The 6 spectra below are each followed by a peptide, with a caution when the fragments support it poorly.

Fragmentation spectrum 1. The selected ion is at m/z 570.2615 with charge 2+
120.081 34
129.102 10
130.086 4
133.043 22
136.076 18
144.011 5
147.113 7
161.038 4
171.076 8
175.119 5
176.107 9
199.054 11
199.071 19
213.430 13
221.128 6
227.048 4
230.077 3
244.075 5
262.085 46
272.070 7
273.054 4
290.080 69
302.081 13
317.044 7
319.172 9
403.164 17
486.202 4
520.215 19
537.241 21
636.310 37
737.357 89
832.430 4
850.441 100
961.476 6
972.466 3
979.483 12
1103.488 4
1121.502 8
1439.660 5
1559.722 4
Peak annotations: -
Candidates: no reliable match

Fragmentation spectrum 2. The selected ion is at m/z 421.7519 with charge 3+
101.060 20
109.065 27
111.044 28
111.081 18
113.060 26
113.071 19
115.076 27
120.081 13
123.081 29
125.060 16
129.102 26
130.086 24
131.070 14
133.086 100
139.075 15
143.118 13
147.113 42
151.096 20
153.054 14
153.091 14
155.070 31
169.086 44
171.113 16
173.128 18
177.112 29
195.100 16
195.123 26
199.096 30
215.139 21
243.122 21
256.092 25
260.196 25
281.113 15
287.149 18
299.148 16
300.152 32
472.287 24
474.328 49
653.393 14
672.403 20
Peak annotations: -
Candidates: no confident match

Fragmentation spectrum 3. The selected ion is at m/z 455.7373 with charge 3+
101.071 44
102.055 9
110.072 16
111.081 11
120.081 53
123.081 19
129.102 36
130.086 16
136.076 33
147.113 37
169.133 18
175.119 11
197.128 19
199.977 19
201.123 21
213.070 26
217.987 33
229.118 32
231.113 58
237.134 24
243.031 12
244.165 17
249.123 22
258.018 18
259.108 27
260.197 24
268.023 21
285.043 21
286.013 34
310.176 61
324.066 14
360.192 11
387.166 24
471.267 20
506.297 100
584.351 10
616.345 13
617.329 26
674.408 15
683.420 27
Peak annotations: -
Candidates: no reliable match

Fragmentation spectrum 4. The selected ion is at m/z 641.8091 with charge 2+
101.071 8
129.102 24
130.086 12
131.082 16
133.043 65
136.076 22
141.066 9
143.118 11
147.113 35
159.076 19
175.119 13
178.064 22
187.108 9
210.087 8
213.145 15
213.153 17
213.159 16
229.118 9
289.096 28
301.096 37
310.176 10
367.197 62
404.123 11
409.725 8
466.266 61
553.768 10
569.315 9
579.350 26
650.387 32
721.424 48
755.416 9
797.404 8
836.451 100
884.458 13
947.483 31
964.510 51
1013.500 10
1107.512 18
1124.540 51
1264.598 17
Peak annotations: -
Candidates: no confident match

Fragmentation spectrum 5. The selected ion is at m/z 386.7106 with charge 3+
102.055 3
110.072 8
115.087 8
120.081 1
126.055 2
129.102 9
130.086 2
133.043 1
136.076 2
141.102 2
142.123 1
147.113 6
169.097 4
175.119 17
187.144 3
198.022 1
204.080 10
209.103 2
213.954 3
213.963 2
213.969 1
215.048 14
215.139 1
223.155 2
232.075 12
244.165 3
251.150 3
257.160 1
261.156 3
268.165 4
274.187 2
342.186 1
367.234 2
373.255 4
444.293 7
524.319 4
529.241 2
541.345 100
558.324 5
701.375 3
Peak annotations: -
Candidates: no reliable match

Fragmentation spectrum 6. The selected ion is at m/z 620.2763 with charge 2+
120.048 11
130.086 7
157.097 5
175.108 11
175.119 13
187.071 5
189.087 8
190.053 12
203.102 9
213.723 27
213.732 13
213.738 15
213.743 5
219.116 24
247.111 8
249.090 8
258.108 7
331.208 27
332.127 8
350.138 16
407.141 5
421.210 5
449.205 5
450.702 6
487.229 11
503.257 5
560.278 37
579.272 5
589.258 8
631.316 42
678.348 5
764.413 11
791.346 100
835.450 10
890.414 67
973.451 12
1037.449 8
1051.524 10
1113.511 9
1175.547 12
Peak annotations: -
Candidates: no reliable match

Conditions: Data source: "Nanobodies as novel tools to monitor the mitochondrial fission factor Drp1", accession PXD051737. The analysed material came from Homo sapiens. Digestion of the proteins employed trypsin. The mass spectrometer was Q Exactive HF. Processing: isotope clusters collapsed and converted to charge 1; other peaks left as measured.